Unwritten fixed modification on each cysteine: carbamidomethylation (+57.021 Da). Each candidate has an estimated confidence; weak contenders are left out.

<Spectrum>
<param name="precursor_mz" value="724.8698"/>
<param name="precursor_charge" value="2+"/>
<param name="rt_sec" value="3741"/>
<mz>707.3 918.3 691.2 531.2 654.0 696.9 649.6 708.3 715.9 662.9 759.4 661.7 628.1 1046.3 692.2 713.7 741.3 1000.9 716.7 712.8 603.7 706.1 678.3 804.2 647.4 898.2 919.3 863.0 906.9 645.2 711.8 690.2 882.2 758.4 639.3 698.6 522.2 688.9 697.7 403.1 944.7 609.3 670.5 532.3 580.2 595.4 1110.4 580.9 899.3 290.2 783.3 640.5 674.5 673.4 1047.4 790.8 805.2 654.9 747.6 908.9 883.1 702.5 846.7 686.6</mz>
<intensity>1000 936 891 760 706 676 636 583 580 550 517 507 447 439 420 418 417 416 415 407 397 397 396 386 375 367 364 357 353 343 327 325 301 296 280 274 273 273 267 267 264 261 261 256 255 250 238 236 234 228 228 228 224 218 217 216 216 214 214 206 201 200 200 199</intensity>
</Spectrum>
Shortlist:
1. AAFLQNLCDQLR, very strong
Modified residues: only the fixed ones; Theoretical neutral mass: 1447.7242 Da; Error: +0.6 ppm; Bond coverage: 6 of 11
Identified fragments:
918.3 → y7
691.2 → y5
531.2 → b5 or y4
654.0 → y10(2+)
715.9 → parent-H2O(2+)
1046.3 → y8
692.2 → y5 M+1
804.2 → y6
919.3 → y7 M+1
645.2 → b6
758.4 → b7
403.1 → b4
580.2 → y9(2+)
290.2 → b3
1047.4 → y8 M+1
805.2 → y6 M+1

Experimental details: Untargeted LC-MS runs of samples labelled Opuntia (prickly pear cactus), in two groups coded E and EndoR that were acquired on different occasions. The enzyme used for digestion was trypsin. Fragmentation: CID. Fragment tolerance: 0.5 m/z.